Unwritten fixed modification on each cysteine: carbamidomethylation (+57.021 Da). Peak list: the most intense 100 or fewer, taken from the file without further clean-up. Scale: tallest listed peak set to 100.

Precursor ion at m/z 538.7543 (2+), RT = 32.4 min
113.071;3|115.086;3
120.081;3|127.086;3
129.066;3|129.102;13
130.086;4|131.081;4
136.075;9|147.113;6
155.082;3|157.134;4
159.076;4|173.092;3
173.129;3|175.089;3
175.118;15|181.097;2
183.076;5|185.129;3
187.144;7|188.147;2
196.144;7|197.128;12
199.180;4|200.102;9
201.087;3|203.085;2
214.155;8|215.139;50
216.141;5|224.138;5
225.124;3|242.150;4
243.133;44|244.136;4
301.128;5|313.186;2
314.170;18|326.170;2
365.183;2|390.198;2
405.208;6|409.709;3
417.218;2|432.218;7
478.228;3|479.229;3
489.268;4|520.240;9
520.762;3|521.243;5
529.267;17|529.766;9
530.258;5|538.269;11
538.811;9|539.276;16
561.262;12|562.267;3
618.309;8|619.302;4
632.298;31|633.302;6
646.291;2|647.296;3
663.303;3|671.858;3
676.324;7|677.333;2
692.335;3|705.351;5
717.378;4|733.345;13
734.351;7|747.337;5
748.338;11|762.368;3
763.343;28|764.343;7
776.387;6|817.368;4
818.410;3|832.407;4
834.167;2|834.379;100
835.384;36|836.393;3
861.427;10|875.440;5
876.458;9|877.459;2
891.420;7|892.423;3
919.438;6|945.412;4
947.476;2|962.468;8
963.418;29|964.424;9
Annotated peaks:
int EA-CO	173.092
int AM-CO	175.089
y(1)	175.118
int EA-H2O	183.076
int EA	201.087
int AM	203.085
a(2)	215.139
a(2) isotope	216.141
b(2)-H2O	225.124
b(2)	243.133
b(2) isotope	244.136
b(3)	314.170
y(3)	432.218
y(4)	561.262
y(4) isotope	562.267
y(5)	632.298
y(5) isotope	633.302
y(6)	763.343
y(6) isotope	764.343
y(7)	834.379
y(7) isotope	835.384
y(7) 2nd isotope	836.393
y(8)-H2O	945.412
y(8)	963.418
y(8) isotope	964.424
Proposed peptide: IEAMAEQER
Confidence: very high, 99%
PTMs: none
Precursor error: -2.6 ppm
Bond coverage: 7 of 8
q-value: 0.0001
Measured neutral mass: 1075.494 Da

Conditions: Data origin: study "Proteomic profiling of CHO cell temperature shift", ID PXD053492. Organism of origin: Cricetulus griseus. Recorded for this sample: strain: CHO-K1 (monoclonal antibody producing); material: cells; medium: SFM-II; treatment: 37 °C (no shift). The digestion used trypsin. Spectra from Orbitrap Eclipse, fragmentation method HCD.